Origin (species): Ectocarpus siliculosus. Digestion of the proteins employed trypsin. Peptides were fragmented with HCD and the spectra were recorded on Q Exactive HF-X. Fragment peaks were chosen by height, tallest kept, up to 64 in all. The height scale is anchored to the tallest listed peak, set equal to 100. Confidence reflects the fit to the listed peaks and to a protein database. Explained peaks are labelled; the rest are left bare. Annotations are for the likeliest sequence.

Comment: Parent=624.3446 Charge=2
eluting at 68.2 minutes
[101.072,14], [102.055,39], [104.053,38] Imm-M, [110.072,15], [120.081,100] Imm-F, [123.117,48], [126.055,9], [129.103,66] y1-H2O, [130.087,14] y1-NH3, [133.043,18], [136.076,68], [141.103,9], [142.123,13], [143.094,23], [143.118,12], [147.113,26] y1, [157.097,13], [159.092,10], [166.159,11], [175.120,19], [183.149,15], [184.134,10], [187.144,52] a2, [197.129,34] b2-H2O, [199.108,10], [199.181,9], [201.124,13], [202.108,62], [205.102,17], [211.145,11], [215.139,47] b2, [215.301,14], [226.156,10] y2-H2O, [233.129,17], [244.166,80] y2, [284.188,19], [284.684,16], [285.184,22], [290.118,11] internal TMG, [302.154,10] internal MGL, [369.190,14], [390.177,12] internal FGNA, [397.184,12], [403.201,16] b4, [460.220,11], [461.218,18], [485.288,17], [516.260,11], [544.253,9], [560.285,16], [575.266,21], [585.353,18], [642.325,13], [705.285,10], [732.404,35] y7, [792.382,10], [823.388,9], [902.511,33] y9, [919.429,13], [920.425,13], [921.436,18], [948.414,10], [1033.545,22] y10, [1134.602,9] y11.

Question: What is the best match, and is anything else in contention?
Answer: ITMGLFGNAVPK (confidence 99%)

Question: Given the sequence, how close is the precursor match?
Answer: Since the calculated m/z is 624.3445, the error works out to +0.2 ppm.

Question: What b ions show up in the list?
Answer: b2 and b4.